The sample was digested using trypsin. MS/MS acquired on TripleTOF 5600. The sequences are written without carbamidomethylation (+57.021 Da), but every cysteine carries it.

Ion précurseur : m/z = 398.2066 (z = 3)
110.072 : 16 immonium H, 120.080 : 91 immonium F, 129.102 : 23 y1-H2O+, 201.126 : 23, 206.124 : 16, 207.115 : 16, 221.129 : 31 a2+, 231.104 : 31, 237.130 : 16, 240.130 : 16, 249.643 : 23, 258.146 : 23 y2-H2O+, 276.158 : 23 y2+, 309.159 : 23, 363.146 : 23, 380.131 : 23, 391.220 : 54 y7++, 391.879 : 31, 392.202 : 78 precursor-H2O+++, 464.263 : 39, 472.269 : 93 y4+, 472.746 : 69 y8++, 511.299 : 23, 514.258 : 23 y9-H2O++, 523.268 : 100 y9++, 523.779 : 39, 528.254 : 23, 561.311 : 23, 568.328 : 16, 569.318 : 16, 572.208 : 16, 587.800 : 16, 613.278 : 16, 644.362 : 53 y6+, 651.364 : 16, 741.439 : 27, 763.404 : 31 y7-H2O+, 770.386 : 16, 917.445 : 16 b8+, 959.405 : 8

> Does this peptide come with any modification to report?
No modification to report.

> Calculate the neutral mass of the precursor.
1191.598 Da; that is (m/z − 1.00728) times 3.

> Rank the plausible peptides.
FTYHTAPVEK, 99%

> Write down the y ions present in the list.
y2, y4, y6, y7, y8 and y9.

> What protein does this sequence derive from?
Spermatosis associated 6 (SPATA6, A0A4X1WAT6), residues 168 to 177 (not unique: other genes encoding it, 14).

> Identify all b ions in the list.
b8.